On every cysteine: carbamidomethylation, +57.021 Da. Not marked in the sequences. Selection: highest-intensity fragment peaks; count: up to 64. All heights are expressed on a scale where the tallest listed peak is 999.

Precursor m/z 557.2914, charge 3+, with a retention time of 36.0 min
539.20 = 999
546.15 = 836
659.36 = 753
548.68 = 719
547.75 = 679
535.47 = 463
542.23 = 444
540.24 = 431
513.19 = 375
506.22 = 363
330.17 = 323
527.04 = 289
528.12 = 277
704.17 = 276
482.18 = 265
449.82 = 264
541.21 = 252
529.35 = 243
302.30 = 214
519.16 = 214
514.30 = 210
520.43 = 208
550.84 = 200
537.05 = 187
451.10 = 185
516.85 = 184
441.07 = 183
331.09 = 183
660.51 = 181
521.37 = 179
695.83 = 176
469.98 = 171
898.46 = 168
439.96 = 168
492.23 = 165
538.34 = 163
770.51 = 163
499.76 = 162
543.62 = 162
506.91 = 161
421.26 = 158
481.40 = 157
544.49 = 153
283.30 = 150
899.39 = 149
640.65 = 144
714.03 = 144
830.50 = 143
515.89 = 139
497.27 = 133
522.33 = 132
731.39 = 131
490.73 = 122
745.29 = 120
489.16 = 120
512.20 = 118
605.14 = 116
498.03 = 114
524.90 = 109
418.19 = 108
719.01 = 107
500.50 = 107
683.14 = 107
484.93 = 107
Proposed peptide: LMEANPNAGIIQSSPK
Est. probability: 90%
Molecular formula: C71H120N20O24S
Theoretical neutral mass: 1668.8505 Da
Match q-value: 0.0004
Neutral mass: 1668.852 Da
Matched peaks: 418.19 y4 | 546.15 y5 +Q | 659.36 y6 +I | 330.17 y6 2+ | 451.10 y9 2+ +AGI | 421.26 b8 2+ | 898.46 b9 +G | 449.82 b9 2+ | 506.22 b10 2+ +I | 542.23 b5-NH3 | 660.51 y6 13C

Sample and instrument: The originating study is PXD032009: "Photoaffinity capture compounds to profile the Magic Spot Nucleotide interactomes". Species in the dataset: Escherichia coli and Salmonella enterica subsp. enterica serovar Typhimurium. Enzymatic digestion was performed using trypsin. Fragment tolerance: 0.5 m/z.